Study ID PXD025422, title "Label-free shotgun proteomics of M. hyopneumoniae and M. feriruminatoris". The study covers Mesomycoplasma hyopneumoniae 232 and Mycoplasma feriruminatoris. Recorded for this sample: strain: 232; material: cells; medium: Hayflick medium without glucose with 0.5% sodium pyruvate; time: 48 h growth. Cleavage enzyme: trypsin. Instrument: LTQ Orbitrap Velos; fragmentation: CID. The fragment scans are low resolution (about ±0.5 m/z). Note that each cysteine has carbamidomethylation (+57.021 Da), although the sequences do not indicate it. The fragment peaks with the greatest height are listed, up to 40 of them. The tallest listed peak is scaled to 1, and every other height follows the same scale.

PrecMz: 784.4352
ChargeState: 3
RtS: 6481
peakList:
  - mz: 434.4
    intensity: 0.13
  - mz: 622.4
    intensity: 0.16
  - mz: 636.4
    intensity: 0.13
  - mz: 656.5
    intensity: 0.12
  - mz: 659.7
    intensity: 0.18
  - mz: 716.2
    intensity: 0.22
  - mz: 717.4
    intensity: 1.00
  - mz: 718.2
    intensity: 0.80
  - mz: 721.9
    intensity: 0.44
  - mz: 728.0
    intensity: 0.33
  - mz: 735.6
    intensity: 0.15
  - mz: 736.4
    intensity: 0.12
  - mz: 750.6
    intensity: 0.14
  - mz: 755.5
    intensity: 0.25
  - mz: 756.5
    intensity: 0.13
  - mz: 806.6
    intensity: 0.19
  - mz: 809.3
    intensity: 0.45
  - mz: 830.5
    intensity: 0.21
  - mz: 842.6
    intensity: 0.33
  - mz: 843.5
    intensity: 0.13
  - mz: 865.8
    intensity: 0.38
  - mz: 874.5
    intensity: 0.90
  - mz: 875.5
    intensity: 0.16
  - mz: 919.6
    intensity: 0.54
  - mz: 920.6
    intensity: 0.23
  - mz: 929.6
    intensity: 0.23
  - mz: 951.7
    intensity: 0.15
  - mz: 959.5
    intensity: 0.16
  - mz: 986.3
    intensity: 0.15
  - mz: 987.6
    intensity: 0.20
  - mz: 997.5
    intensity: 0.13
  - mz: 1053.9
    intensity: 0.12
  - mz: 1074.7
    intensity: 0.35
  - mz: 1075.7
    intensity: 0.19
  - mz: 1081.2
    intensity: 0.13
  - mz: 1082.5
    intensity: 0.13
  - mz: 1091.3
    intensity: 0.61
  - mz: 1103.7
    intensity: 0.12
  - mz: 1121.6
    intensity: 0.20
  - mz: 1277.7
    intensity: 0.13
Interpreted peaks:
ion	m/z
y4	434.4
y8	875.5
y12^2	659.7
y15^2 +ALD	809.3
y16^2 +I	865.8
y17^2 +Q	929.6
y18^2 +L	986.3
y20^2 +PL	1091.3
b6	622.4
b7 +I	735.6
b8 +A	806.6
b9 +L	919.6
b18^2	959.5
b9 isotope	920.6
ID: AVPLLQIALDNQSIQEAIESAK 99%
Modifications: none
Chemical formula: C103H175N27O35
Precursor error: +4.0 ppm
Explained intensity: 34%
Cleavages seen: 10 of 21
Protein: 3-keto-L-gulonate-6-phosphate decarboxylase UlaD (ulaD, A0A223MAR9)
Position in protein: 2-23
Neutral mass: 2350.284 Da